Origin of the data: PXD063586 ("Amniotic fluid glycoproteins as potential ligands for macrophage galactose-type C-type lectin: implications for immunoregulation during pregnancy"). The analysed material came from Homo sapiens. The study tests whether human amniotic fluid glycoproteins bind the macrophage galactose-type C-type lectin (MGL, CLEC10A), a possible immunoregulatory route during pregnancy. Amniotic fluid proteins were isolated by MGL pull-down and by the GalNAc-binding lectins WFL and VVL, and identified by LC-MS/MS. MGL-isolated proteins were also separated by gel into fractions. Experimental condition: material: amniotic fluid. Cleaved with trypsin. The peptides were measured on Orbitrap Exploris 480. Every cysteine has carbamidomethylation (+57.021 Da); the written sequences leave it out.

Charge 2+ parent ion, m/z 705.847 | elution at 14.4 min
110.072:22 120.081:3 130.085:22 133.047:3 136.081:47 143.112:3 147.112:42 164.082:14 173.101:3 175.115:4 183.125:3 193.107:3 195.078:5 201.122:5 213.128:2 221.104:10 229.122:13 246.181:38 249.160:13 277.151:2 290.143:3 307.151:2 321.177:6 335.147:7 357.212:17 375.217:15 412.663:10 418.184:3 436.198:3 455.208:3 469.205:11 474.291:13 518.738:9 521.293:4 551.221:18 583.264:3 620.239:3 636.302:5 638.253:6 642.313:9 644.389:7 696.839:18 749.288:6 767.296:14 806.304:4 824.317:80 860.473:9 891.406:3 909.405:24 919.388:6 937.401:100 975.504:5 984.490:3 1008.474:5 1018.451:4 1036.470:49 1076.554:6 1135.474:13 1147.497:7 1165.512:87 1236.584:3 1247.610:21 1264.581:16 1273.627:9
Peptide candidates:
1. [Delta:H(2)C(2)]-HGNTDSEGIVEVK (probable, 85%)
2. something unlisted (outside chance, 15%)
Modified residues: an acetaldehyde adduct on the N-terminus; Intensity explained: 79%; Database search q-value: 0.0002; Source protein: Complement factor I (CFI, P05156); Species: Homo sapiens; Observed mass: 1409.679 Da
What each peak is: 937.401 [b_9], 1165.512 [b_11], 824.317 [b_8], 1036.470 [b_10], 147.112 [y_1], 246.181 [y_2], 909.405 [a_9], 110.072 [immonium H], 130.085 [y_1-NH3], 1247.610 [y_12], 696.839 [precursor-H2O++], 551.221 [b_5], 357.212 [y_3-H2O], 1264.581 [b_12], 767.296 [b_7], 164.082 [b_1], 474.291 [y_4], 469.205 [b_9++], 221.104 [b_2], 412.663 [b_8++], 860.473 [y_8], 518.738 [b_10++], 335.147 [b_3], 1147.497 [b_11-H2O], 919.388 [b_9-H2O], 1076.554 [y_10], 638.253 [b_6], 749.288 [b_7-H2O], 975.504 [y_9], 1008.474 [a_10], 1018.451 [b_10-H2O], 806.304 [b_8-H2O], 193.107 [a_2], 436.198 [b_4], 1236.584 [a_12], 418.184 [b_4-H2O], 583.264 [b_11++], 620.239 [b_6-H2O], 307.151 [a_3]